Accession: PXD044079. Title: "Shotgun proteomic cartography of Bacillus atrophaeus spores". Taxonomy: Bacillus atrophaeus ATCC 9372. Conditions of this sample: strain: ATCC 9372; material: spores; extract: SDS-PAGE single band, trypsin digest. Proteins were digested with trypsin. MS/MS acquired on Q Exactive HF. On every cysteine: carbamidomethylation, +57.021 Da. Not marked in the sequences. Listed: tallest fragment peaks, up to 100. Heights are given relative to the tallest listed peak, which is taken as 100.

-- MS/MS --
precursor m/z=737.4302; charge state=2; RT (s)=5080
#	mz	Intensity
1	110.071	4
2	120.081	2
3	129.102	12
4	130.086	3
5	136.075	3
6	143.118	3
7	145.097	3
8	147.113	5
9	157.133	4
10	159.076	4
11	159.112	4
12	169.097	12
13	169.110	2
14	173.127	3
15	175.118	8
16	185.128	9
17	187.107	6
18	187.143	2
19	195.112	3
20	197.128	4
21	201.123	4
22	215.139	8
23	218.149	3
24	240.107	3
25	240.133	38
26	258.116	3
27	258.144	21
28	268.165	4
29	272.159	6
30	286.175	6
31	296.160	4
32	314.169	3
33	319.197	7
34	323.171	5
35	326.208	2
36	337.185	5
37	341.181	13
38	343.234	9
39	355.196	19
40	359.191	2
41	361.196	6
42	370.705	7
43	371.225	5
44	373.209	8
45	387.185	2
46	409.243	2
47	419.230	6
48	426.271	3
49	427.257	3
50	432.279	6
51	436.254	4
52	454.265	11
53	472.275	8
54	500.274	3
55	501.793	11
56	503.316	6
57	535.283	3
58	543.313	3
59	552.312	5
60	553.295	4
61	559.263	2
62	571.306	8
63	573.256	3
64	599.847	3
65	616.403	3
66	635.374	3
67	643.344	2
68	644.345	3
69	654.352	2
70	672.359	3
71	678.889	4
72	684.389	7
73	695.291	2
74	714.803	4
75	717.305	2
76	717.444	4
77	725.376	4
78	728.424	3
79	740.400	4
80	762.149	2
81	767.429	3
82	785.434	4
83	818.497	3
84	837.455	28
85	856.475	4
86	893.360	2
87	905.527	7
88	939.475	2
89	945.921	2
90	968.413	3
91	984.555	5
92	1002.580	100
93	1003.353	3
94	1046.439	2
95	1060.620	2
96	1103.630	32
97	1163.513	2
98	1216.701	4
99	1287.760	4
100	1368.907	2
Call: VSALTPSTTLAITAK
Match confidence: 99%
Mods: none
Theoretical neutral mass: 1472.8450 Da
Error: +0.6 ppm
Explained intensity: 64%
Cleavages seen: 13 of 14
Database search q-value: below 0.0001
From protein: Aminotransferase (BATR1942_09045, A0ABM5LXR9)
Residues: 7-21
Protein's organism: Bacillus atrophaeus
Measured neutral mass: 1472.846 Da
Stretches of unproven order: V1-S2
Assignments: 129.102 (y1-H2O), 130.086 (y1-NH3), 147.113 (y1), 157.133 (int. AL-CO), 159.076 (int. SA), 159.112 (a2), 169.097 (b2-H2O), 185.128 (int. AL), 187.107 (b2), 187.143 (int. LT-CO), 197.128 (int. LT-H2O), 201.123 (y2-NH3), 215.139 (int. LT), 218.149 (y2), 240.133 (b3-H2O), 258.144 (b3), 268.165 (int. ALT-H2O), 272.159 (int. SAL), 286.175 (int. ALT), 319.197 (y3), 343.234 (a4), 371.225 (b4), 373.209 (int. SALT), 387.185 (int. TPST), 432.279 (y4), 454.265 (b5-H2O), 472.275 (b5), 501.793 (y10++), 503.316 (y5), 543.313 (y11-H2O++), 552.312 (y11++), 571.306 (int. PSTTLA), 599.847 (y12-H2O++), 616.403 (y6), 635.374 (y13-H2O++), 678.889 (y14-H2O++), 717.444 (y7), 728.424 (prec-H2O++), 818.497 (y8), 905.527 (y9), 984.555 (y10-H2O), 1002.580 (y10), 1103.630 (y11), 1216.701 (y12), 1287.760 (y13)
Likely also present: NDETKEPYSVVIPPPNVTGR, 3+, precursor 738.05. Ions: 175.118 (y1), 717.305 (b6), 740.400 (y7), 837.455 (y8), 1163.513 (b10)